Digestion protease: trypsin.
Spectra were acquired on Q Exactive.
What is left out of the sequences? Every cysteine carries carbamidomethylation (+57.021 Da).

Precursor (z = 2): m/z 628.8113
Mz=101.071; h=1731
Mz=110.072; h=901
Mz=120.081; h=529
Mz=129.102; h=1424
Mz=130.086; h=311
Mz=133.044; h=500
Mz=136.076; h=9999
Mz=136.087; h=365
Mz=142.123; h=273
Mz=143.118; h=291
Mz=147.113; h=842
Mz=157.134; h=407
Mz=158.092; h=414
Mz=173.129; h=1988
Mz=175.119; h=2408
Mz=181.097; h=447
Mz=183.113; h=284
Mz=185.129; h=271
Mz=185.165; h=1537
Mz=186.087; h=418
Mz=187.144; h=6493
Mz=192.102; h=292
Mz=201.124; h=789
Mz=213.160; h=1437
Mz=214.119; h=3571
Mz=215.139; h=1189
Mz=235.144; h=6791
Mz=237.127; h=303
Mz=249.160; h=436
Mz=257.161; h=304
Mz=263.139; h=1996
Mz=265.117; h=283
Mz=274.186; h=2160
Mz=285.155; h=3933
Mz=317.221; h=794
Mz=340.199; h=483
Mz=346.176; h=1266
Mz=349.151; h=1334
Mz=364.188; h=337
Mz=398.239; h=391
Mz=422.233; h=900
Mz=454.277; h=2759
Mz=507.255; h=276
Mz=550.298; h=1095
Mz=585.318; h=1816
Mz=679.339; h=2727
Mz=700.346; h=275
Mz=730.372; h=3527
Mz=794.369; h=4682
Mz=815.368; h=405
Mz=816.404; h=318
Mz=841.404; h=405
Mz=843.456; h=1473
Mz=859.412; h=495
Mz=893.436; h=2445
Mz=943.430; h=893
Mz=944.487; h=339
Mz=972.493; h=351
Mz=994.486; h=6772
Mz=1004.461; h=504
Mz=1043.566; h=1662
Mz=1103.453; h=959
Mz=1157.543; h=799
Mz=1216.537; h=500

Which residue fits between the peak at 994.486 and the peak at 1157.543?
Here the gap is 163.057, a match for tyrosine (Y) with its residue mass of 163.063.

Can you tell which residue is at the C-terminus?
Arginine (R).

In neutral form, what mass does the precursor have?
Computed: 1255.608 Da. Method: (m/z − 1.00728) × 2.

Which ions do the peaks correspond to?
y1 (175.119), y2 (274.186), y4 (550.298), y5 (679.339), y6 (794.369), y7 (893.436), y8 (994.486), y9 (1157.543), b2 (263.139), b3 (364.188), y1-NH3 (158.092), y2-NH3 (257.161), b3-H2O (346.176), a2 (235.144), int TV-CO (173.129), int TV-H2O (183.113), int TV (201.124), int YT (265.117), imm(F) (120.081), imm(Y) (136.076)

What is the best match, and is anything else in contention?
{"VYTVDEFEVR": "99%"}

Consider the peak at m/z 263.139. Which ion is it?
The ion b2 accounts for m/z 263.139: the first 2 residues (VY), charge 1+.

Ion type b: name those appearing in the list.
b2 and b3.

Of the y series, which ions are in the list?
y1, y2, y4, y5, y6, y7, y8 and y9.